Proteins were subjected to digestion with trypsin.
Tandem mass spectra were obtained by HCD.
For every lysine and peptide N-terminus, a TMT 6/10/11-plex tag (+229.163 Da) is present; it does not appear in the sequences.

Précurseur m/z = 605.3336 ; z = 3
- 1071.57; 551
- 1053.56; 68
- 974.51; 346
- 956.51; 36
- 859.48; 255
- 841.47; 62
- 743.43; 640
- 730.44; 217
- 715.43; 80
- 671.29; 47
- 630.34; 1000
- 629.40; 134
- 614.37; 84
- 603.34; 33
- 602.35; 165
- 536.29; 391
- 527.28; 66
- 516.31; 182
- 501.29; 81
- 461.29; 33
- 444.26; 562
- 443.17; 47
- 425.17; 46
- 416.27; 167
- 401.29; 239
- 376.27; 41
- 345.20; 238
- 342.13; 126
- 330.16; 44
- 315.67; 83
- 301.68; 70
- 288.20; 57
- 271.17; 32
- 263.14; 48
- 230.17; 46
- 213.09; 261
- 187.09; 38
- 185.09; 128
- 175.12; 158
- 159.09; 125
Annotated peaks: 175.12 = y1 +R, 288.20 = y2 +I, 401.29 = y3 +L, 516.31 = y4 +D, 629.40 = y5 +L, 730.44 = y6 +T, 859.48 = y7 +E, 974.51 = y8 +D, 1071.57 = y9 +P, 536.29 = y9²⁺, 345.20 = b1 +D, 444.26 = b2 +V, 630.34 = b3 +W, 743.43 = b4 +L, 271.17 = y2-NH3, 841.47 = y7-H2O, 956.51 = y8-H2O, 1053.56 = y9-H2O, 527.28 = y9-H2O²⁺, 416.27 = a2, 602.35 = a3, 715.43 = a4, 185.09 = internal PD-CO, 213.09 = internal PD, 330.16 = internal TLD, 342.13 = internal PDE, 443.17 = internal PDET, 159.09 = W immonium, 230.17 = cleaved tag
Putative peptide: DVWLPDETLDLIR (prob. 0.90)
Elemental formula: C80[13C]4H133N18[15N]O25
Theoretical neutral mass: 1812.9825 Da
Precursor mass error: -1.9 ppm
Cleavages seen: 12 of 12